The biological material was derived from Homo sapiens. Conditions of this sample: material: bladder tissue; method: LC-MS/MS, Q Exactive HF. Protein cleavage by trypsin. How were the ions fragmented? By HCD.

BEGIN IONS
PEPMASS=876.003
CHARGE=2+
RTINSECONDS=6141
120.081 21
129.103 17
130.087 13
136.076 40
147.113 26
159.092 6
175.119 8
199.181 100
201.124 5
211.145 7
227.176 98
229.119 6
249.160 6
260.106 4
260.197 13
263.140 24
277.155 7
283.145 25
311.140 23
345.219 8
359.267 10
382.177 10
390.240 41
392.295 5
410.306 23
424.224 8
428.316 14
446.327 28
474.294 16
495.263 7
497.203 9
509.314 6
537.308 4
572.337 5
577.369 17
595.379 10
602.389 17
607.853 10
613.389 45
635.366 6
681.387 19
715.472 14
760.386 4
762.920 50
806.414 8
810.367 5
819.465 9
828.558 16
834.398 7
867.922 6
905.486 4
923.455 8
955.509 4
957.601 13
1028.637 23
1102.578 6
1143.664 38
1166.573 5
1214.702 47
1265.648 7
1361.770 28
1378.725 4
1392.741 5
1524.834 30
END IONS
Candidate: IIYFADAELLKDVLK
Confidence: confident
Modifications: none
Formula: C84H135N17O23
Calculated monoisotopic mass: 1749.9917 Da
Explained intensity: 75%
Backbone bonds with an ion: 14 of 14
Source protein: E3 ubiquitin-protein ligase TRIP12 (TRIP12, Q14669)
Neutral mass: 1749.991 Da
Order taken from the database: none
Explained peaks:
a2 199.181
b2 227.176
y13²⁺ 762.920
y11 1214.702
b3 390.240
immonium Y 136.076
y10 1143.664
y13 1524.834
y12 1361.770
y1 147.113
internal-YF-CO 283.145
internal-YF 311.140
y9 1028.637
immonium F 120.081
y12²⁺ 681.387
y5 602.389
y1-H2O 129.103
y7 828.558
y4 474.294
y6 715.472
y2 260.197
y1-NH3 130.087
y8 957.601
y11²⁺ 607.853
internal-YFA 382.177
y3 359.267
internal-YFAD 497.203
y14²⁺ 819.465
internal-IYF 424.224
b8 923.455
internal-IYFA 495.263
internal-IY 277.155
a4 509.314
internal-IY-CO 249.160
b12 1392.741
y10²⁺ 572.337
b4 537.308